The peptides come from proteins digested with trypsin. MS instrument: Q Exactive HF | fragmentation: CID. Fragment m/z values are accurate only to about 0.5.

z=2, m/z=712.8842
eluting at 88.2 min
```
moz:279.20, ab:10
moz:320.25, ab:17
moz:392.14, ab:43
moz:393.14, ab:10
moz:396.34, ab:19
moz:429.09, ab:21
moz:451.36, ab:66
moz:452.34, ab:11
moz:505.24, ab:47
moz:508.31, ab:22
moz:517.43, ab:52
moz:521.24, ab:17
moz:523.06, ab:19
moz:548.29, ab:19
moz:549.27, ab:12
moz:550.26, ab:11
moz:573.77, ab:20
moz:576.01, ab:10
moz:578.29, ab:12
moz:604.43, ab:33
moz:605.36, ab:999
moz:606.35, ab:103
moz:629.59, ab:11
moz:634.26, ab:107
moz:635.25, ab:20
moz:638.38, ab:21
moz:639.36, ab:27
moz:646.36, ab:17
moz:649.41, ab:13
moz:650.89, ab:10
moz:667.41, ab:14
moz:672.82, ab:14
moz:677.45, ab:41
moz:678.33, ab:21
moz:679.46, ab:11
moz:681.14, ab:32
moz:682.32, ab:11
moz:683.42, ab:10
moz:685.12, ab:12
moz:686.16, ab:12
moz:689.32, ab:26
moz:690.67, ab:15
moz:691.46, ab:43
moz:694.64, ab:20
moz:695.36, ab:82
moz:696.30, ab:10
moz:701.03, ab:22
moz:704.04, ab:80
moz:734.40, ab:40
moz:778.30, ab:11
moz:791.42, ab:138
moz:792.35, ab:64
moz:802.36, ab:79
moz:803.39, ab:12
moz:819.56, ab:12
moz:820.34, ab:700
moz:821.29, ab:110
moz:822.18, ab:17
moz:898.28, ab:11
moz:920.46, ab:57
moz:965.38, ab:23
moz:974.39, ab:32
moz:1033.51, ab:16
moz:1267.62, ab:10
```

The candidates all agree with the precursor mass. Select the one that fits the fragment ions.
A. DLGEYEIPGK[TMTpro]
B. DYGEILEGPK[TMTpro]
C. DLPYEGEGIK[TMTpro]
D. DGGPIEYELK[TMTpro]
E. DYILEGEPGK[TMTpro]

The answer is E. The number of matched b and y ions is 6 for A, 10 for B, 3 for C, 3 for D and 17 for E.

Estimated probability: 0.99
Ions assigned:
451.36	y(1)
508.31	y(2)
605.36	y(3)
734.40	y(4)
791.42	y(5)
920.46	y(6)
517.43	y(7)(2+)
573.77	y(8)(2+)
392.14	b(3)
505.24	b(4)
634.26	b(5)
691.46	b(6)
820.34	b(7)
974.39	b(9)
802.36	b(7)-H2O
704.04	p-H2O(2+)
393.14	b(3) iso1
452.34	y(1) iso1
606.35	y(3) iso1
635.25	b(5) iso1
803.39	b(7)-H2O iso1
821.29	b(7) iso1